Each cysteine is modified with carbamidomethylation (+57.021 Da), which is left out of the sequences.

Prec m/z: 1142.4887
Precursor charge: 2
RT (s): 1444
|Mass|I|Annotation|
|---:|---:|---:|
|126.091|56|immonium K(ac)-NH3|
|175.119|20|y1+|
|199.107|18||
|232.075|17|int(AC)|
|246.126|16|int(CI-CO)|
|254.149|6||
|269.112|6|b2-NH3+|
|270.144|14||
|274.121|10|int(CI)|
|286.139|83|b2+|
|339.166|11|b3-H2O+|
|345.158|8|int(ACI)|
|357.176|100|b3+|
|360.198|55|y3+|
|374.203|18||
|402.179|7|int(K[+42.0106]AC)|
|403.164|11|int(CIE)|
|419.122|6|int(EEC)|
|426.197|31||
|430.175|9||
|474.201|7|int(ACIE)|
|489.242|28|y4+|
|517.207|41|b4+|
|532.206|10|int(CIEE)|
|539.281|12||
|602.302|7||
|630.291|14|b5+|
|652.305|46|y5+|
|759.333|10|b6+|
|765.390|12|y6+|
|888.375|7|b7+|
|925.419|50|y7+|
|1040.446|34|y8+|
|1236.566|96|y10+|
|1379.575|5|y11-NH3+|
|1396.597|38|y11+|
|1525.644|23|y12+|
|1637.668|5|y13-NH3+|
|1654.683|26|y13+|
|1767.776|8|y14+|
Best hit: DK[+42.0106]ACIEECPVDCIYEGQR
How sure: 0.99
Other contenders: none
Theoretical neutral mass: 2282.9606 Da; Mass error: +1.0 ppm; Intensity explained: 88%; Bonds covered: 14 of 17; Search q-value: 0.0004; Taxon: Streptomyces coelicolor; Precursor neutral mass: 2282.963 Da; Order not shown by the fragments: D1-K2, P9-V10, G16-Q17

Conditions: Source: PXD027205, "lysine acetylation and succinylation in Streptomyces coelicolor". The sample was sourced from Streptomyces coelicolor. The study maps lysine acetylation and succinylation in Streptomyces coelicolor and tests how deleting the sirtuin-type deacylases CobB1 and CobB2 changes them. Wild type was profiled for the acetylome, and wild type, ∆SccobB1 and ∆SccobB2 were quantified in three biological replicates after antibody enrichment of acetylated or succinylated peptides. The sample: strain: M145; material: mycelium cells; medium: TSB with 50 mM glucose; time: log phase, 2 days. Protease used: trypsin. Measured on Q Exactive HF-X (HCD).